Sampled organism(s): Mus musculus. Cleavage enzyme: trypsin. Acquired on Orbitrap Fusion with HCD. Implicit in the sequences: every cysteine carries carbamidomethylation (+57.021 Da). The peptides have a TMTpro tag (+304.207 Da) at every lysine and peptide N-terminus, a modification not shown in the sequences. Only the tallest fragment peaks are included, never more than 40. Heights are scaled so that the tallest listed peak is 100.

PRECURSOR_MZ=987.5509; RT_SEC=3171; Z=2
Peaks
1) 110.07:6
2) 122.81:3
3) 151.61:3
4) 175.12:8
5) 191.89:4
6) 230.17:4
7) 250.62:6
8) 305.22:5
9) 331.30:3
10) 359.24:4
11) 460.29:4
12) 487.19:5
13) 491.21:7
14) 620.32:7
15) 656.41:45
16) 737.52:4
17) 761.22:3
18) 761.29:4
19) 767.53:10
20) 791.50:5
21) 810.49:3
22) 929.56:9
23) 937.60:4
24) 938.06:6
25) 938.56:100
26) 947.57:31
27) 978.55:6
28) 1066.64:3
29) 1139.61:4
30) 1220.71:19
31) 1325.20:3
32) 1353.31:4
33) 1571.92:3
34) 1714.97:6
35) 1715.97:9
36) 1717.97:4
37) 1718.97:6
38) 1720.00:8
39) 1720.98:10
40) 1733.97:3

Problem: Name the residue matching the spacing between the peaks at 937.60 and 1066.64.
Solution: It works out to 129.04, which fits glutamate (E) (residue mass 129.04).

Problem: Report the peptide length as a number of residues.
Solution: The peptide has 12 residues.

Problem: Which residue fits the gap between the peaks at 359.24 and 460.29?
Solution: Difference 101.05, in line with threonine (T) (residue mass 101.05).

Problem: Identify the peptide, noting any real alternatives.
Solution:
#1 KAEEAT(ph)PVTALR [99%]

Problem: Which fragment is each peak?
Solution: 175.12 y1 | 305.22 whole tag | 359.24 y3 | 460.29 y4 | 656.41 y6 | 737.52 b1 | 810.49 y8-H3PO4 | 937.60 b3 | 938.56 precursor-H3PO4++ | 978.55 precursor-H2O++ | 1066.64 b4 | 1139.61 y11-H3PO4 | 1220.71 b6-H3PO4

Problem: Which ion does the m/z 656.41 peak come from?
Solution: You are looking at y6 at m/z 656.41, which corresponds to the last 6 residues (PVTALR), charge 1+.

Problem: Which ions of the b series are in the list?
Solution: b1, b3 and b4.